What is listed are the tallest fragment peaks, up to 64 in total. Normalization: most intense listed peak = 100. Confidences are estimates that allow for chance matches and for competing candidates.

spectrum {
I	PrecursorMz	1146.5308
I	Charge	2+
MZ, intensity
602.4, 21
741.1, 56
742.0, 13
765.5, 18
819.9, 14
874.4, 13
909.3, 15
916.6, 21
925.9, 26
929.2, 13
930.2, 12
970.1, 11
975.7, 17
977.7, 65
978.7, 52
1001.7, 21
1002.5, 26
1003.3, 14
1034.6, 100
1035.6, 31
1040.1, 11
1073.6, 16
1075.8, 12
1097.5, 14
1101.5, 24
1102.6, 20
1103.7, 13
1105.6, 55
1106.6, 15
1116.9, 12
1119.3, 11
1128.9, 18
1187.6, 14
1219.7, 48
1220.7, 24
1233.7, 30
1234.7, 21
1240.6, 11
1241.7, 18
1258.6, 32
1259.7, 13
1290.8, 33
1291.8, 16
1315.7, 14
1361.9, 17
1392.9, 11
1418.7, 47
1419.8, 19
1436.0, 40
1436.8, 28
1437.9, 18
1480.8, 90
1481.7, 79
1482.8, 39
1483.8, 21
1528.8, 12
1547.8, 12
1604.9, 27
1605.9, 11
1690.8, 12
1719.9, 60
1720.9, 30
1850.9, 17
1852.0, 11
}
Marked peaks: 602.4: y5, 765.5: y6, 977.7: y8, 1034.6: y9, 1105.6: y10, 1219.7: y11, 1290.8: y12, 1361.9: y13, 1418.7: y14, 1547.8: y15, 1604.9: y16, 1719.9: y17, 1850.9: y18, 925.9: y18++, 975.7: y19++, 1040.1: y20++, 1075.8: y21++, 874.4: b9, 1002.5: b11, 1073.6: b12, 1187.6: b13, 1258.6: b14, 1315.7: b15, 1690.8: b18, 1240.6: b14-H2O, 1241.7: b14-NH3, 1003.3: b11 M+1, 1035.6: y9 M+1, 1106.6: y10 M+1, 1220.7: y11 M+1, 1259.7: b14 M+1, 1291.8: y12 M+1, 1419.8: y14 M+1, 1605.9: y16 M+1, 1720.9: y17 M+1, 1852.0: y18 M+1
Best candidate: AAAEVMDGEGAANAGPDYSIVQR
Match probability: 0.99
Chemical formula: C95H150N28O36S; Calculated monoisotopic mass: 2291.0488 Da; Intensity explained: 56%; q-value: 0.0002; Measured neutral mass: 2291.047 Da; Order taken from the database: P16-D17, S19-R23

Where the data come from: Source species: Chlamydomonas reinhardtii. Sample details: run type: fraction series; strain: UTEX 2337 (cell wall-less); material: whole cells; extract: nuclear extract (CelLytic PN kit); method: size exclusion fractionation (BioSep-SEC-s4000), Orbitrap Fusion; fraction: 27. The sample was digested using trypsin. MS2 resolution: low (0.5 m/z tolerance).